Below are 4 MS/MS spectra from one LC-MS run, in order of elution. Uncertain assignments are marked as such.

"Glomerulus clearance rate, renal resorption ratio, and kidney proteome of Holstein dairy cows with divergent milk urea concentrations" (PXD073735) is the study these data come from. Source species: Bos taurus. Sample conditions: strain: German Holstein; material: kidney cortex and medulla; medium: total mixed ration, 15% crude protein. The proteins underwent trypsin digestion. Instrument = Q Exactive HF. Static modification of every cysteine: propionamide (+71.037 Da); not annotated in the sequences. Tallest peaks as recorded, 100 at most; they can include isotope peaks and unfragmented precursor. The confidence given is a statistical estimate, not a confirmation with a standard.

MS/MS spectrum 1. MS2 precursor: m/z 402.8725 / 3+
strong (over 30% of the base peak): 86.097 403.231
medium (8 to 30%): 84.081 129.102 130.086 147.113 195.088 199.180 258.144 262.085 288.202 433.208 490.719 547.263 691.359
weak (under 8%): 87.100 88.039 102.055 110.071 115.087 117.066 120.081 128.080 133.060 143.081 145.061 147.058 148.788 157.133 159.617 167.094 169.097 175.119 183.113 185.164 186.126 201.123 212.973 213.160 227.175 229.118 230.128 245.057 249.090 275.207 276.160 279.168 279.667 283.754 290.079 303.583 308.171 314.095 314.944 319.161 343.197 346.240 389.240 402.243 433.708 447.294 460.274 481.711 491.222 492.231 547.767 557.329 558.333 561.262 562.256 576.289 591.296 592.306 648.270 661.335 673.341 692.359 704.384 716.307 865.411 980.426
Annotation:
147.113,y1
275.207,y2
346.240,y3
447.294,y4
691.359,y6
865.411,y7
433.208,y7^2
980.426,y8
490.719,y8^2
547.263,y9^2
227.175,b2
129.102,y1-H2O
130.086,y1-NH3
673.341,y6-H2O
481.711,y8-H2O^2
199.180,a2
201.123,internal LD-CO
229.118,internal LD
262.085,internal DC-CO
290.079,internal DC
84.081,imm. K-NH3
86.097,imm. L/I
88.039,imm. D
102.055,imm. E
87.100,imm. L/I+i
433.708,y7^2+i
491.222,y8^2+i
547.767,y9^2+i
692.359,y6+i
Possible identities:
#1 LLDCEDTAKK	99%
Monoisotopic mass: 1205.5962 Da; Intensity explained: 58%

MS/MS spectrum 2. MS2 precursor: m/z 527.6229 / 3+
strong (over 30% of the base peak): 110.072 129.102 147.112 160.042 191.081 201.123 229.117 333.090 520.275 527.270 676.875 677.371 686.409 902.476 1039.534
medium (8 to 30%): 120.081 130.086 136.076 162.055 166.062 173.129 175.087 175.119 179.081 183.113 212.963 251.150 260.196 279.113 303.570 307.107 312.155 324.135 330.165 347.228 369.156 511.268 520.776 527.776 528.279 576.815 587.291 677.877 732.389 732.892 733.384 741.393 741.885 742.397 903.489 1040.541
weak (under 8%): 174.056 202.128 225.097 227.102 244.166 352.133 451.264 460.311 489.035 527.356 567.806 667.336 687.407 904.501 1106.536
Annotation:
147.112,y1
260.196,y2
347.228,y3
460.311,y4
686.409,y6
902.476,y8
1039.534,y9
520.275,y9^2
576.815,y10^2
676.875,y12^2
741.393,y13^2
229.117,b2
129.102,y1-H2O
130.086,y1-NH3
511.268,y9-H2O^2
567.806,y10-H2O^2
732.389,y13-H2O^2
201.123,a2
225.097,internal HS
227.102,internal EP
251.150,internal IH
312.155,internal ESI-H2O
330.165,internal ESI
451.264,internal SIIH
110.072,imm. H
202.128,a2+i
520.776,y9^2+i
677.371,y12^2+i
677.877,y12^2+2i
687.407,y6+i
732.892,y13-H2O^2+i
1040.541,y9+i
Possible identities:
#1 VESIIHSEPELSLK	99%
Monoisotopic mass: 1579.8457 Da; Intensity explained: 58%

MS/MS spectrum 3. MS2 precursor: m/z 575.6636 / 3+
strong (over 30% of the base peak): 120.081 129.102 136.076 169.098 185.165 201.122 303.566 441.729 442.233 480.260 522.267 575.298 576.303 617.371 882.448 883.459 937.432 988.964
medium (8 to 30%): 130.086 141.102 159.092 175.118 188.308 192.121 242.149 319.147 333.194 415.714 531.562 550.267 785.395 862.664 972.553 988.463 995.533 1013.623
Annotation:
333.194,y2
480.260,y3
785.395,y6
882.448,y7
441.729,y7^2
995.533,y8
617.371,b6
129.102,y1-H2O
130.086,y1-NH3
185.165,a2
141.102,internal PA-CO
169.098,internal PA
242.149,internal GLA
550.267,internal PAAYF
120.081,imm. F
136.076,imm. Y
159.092,imm. W
442.233,y7^2+i
883.459,y7+i
Possible identities:
#1 LVGLAYILPAAYFWK	90%
Monoisotopic mass: 1723.9702 Da; Intensity explained: 55%

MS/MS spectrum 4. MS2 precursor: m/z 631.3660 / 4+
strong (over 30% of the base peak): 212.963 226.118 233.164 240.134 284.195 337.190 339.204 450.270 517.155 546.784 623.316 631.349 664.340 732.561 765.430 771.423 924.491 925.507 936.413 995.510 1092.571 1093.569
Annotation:
765.430,y6
995.510,y8
1092.571,y9
546.784,y9^2
771.423,y14^2
284.195,b3
240.134,internal PAA
339.204,internal LPQ
450.270,internal PPAAL
1093.569,y9+i
Possible identities:
#1 GLLVFLPQLPPAALPTEFAWTIK	60%
#2 something else	40%